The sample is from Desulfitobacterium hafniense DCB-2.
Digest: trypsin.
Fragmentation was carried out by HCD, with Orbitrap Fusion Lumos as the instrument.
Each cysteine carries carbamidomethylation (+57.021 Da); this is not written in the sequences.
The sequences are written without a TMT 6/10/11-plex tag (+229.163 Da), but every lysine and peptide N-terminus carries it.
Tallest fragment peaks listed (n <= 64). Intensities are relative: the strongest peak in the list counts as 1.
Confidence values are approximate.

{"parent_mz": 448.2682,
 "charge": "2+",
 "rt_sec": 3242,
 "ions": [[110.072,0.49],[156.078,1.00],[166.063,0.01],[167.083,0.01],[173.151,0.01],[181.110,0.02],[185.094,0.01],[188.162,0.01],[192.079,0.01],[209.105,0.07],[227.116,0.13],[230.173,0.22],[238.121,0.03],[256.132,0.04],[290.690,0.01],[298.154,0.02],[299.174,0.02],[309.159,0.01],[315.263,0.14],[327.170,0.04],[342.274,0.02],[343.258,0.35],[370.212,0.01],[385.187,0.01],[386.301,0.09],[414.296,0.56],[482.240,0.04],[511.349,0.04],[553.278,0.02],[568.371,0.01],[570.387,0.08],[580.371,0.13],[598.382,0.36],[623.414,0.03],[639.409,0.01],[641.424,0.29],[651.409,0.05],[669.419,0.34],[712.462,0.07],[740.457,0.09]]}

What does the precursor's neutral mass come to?
First m/z − 1.00728, then × 2: 894.522 Da.

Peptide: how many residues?
The peptide has 7 residues.

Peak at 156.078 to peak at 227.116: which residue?
A difference of 71.038 is observed; it matches alanine (A), residue mass 71.037.

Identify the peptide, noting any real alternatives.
{"LAPSAAH": "very strong"}

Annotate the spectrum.
156.08	y1
414.30	b2
110.07	immonium H
598.38	b4
343.26	b1
669.42	b5
641.42	a5
230.17	tag ion
315.26	a1
227.12	y2
580.37	b4-H2O
740.46	b6
386.30	a2
570.39	a4
712.46	a6
209.11	y2-H2O
651.41	b5-H2O
256.13	internal APS
482.24	y5
511.35	b3
327.17	internal APSA
238.12	internal APS-H2O
298.15	y3
553.28	y6
167.08	internal PS-H2O
185.09	internal PS
385.19	y4

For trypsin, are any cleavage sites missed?
Missed sites: 0.